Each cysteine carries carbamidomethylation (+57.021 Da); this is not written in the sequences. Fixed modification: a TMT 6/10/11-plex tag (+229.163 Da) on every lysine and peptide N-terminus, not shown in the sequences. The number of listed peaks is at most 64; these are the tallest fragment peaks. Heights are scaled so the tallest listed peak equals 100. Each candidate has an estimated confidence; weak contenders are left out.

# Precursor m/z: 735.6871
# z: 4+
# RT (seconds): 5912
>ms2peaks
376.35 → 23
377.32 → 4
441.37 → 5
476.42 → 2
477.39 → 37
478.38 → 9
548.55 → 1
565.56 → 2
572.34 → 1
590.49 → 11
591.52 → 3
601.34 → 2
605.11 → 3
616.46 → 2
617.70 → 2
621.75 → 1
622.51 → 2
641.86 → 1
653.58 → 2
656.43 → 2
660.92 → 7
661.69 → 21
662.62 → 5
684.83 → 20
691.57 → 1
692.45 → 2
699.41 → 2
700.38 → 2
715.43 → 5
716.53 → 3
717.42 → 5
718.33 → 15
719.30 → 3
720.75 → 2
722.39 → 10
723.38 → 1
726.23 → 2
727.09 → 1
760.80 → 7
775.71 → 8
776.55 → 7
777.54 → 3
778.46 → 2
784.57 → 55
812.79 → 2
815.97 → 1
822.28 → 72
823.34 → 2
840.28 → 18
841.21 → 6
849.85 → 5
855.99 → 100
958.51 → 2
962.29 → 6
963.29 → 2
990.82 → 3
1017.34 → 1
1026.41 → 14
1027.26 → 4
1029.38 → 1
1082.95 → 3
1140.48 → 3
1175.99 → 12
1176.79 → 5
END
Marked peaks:
376.35 → y1 +K
477.39 → y2 +T
590.49 → y3 +I
605.11 → b9^2
718.33 → b11^2 +IL
775.71 → b12^2 +D
840.28 → b13^2 +E
962.29 → b15^2 +PF
990.82 → b16^2 +G
1026.41 → b17^2 +A
1175.99 → b20^2 +LDA
661.69 → b10^2 or y4
377.32 → y1 M+1
478.38 → y2 M+1
591.52 → y3 M+1
Top candidate: ALSIRPEVLILDEPFGALDAITK [confident, 99%]
Chemical formula: C130[13C]8H229N29[15N]2O38
Theoretical neutral mass: 2938.7149 Da
Precursor mass error: +1.5 ppm
Matched intensity: 33%
Bonds covered: 10 of 22
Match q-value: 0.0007
Neutral mass: 2938.719 Da
Order not fixed by the main ion series: A1-L9, P14-F15, L18-A20

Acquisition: The sample analysed here came from Synechococcus elongatus PCC 7942 = FACHB-805. Sample details: strain: PCC 7942; time: dawn; extract: soluble supernatant fraction. Digested with trypsin. Spectra were acquired by CID fragmentation; the instrument was Orbitrap Fusion Lumos. Fragment m/z values are accurate only to about 0.5.